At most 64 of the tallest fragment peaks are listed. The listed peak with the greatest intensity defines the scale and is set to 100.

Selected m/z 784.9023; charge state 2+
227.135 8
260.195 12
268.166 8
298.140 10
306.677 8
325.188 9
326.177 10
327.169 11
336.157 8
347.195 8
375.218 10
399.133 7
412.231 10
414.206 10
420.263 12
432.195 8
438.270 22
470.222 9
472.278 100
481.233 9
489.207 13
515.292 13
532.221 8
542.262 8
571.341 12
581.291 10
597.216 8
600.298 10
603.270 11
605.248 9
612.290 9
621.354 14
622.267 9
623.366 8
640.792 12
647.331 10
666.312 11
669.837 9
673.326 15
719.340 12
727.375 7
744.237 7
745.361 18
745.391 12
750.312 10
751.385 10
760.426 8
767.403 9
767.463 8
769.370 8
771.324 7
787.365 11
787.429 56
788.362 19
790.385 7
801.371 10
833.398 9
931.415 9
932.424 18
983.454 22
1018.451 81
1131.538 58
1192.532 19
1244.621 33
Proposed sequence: NPLLISGEANENAAR
How sure: very likely
Mass error: -3.4 ppm; Matched intensity: 29%
Matched peaks:
| m/z | ion |
|---|---|
| 1018.451 | y10+ |
| 1131.538 | y11+ |
| 1244.621 | y12+ |
| 438.270 | b4+ |
| 745.361 | y7+ |
| 621.354 | b6-NH3+ |
| 420.263 | b4-H2O+ |
| 414.206 | y4-NH3+ |
| 325.188 | b3+ |
| 931.415 | y9+ |
| 542.262 | y5-H2O+ |

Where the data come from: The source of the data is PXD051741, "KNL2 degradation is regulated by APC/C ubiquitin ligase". Biological source: Arabidopsis thaliana. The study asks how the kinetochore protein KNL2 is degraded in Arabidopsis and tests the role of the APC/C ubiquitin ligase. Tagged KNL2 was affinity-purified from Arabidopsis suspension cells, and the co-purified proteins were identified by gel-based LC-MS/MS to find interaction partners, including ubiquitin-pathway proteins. Digest: trypsin. The data come from maXis.